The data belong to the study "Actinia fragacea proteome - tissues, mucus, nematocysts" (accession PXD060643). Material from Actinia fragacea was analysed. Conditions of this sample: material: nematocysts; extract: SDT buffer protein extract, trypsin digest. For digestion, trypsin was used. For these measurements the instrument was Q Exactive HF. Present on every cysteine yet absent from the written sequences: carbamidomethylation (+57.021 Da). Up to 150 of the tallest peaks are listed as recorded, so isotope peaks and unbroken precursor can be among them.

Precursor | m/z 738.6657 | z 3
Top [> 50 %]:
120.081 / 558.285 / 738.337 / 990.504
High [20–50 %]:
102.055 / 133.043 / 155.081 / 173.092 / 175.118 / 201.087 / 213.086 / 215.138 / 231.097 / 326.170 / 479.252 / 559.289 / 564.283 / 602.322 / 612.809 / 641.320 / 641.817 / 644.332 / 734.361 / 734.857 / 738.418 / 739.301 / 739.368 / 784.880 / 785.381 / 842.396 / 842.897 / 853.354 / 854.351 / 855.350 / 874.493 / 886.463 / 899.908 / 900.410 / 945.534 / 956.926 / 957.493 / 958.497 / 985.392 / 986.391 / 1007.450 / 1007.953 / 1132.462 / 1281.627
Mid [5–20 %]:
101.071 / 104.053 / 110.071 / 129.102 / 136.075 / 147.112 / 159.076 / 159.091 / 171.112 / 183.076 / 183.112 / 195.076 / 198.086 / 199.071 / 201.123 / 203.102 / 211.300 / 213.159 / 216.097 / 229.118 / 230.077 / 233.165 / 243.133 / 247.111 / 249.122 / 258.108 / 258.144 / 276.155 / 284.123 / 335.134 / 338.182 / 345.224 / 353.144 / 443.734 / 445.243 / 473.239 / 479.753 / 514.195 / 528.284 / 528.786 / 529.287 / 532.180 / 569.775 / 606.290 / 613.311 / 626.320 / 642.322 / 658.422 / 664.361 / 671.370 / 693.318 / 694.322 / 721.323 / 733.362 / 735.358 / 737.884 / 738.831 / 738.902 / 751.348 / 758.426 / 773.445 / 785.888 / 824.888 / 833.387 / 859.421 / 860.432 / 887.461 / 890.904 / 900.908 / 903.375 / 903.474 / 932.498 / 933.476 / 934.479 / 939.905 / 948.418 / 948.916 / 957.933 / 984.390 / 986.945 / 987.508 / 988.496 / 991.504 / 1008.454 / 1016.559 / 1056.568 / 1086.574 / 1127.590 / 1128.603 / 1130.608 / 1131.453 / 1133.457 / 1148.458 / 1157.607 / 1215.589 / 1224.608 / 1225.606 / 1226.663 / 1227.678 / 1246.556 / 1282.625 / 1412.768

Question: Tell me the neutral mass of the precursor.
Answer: 2212.975 Da, where the mass equals 3 times (m/z − 1.00728).

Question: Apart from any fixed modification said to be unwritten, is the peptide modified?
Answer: Nope.

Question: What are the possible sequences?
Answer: EATNDDTWGPHGSLMQEVAR
Confidence: 0.99

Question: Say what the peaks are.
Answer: 101.071 imm(Q), 102.055 a1, 104.053 imm(M), 110.071 imm(H), 159.091 imm(W), 173.092 a2, 175.118 y1, 183.076 b2-18, 201.087 b2, 258.144 internal GSL, 284.123 b3-18, 345.224 y3, 564.283 y10(2+), 602.322 y5, 612.809 y11(2+), 613.311 y11(2+) iso1, 641.320 y12(2+), 641.817 y12(2+) iso1, 642.322 y12(2+) iso2, 733.362 y6, 734.361 y13(2+), 734.857 y13(2+) iso1, 735.358 y13(2+) iso2, 784.880 y14(2+), 785.381 y14(2+) iso1, 785.888 y14(2+) iso2, 833.387 y15-18(2+), 842.396 y15(2+), 842.897 y15(2+) iso1, 890.904 y16-18(2+), 899.908 y16(2+), 900.410 y16(2+) iso1, 900.908 y16(2+) iso2, 933.476 y8, 934.479 y8 iso1, 948.418 y17-17(2+), 948.916 y17-17(2+) iso1, 956.926 y17(2+), 990.504 y9, 991.504 y9 iso1, 1007.450 y18(2+), 1007.953 y18(2+) iso1, 1008.454 y18(2+) iso2, 1224.608 y11, 1225.606 y11 iso1, 1281.627 y12, 1282.625 y12 iso1

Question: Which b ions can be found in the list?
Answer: b2.

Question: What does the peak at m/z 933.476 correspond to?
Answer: m/z 933.476, ion y8, the last 8 residues (SLMQEVAR), charge 1+.